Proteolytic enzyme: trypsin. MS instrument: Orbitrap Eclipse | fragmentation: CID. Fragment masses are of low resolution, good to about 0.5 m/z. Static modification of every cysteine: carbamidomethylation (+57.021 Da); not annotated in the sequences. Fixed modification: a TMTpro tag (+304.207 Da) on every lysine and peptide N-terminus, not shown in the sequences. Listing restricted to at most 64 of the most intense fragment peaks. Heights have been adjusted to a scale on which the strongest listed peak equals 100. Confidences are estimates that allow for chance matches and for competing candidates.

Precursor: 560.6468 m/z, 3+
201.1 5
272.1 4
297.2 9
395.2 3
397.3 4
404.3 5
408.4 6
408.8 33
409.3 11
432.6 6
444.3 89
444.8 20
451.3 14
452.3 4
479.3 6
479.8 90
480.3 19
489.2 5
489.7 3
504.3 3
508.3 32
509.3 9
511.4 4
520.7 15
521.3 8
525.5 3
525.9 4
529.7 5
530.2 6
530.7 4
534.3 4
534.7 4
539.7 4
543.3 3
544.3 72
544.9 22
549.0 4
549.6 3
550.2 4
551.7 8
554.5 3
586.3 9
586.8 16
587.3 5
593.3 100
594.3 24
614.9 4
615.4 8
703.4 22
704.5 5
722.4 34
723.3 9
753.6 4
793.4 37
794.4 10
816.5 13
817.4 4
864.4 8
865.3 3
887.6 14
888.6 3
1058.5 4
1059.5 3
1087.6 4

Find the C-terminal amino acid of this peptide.
Arginine [R].

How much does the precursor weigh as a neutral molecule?
Mass (neutral) 1678.919 Da, computed as (m/z − 1.00728) × 3.

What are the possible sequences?
VLGELAAEPTGYR
Chance of being right: 0.99

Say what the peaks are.
y5 593.3
b7²⁺ 479.8
b6²⁺ 444.3
b8²⁺ 544.3
y7 793.4
y6 722.4
b5²⁺ 408.8
y5 iso1 594.3
b4 703.4
b6 887.6
b5 816.5
y7 iso1 794.4
y5²⁺ 297.2
y6 iso1 723.3
y8 864.4
y4-NH3 479.3
y8²⁺ 432.6
b4 iso1 704.5
b1 404.3
b8 1087.6
b12²⁺ 753.6
b5 iso1 817.4
y7²⁺ 397.3
y3 395.2
b6 iso1 888.6
y8 iso1 865.3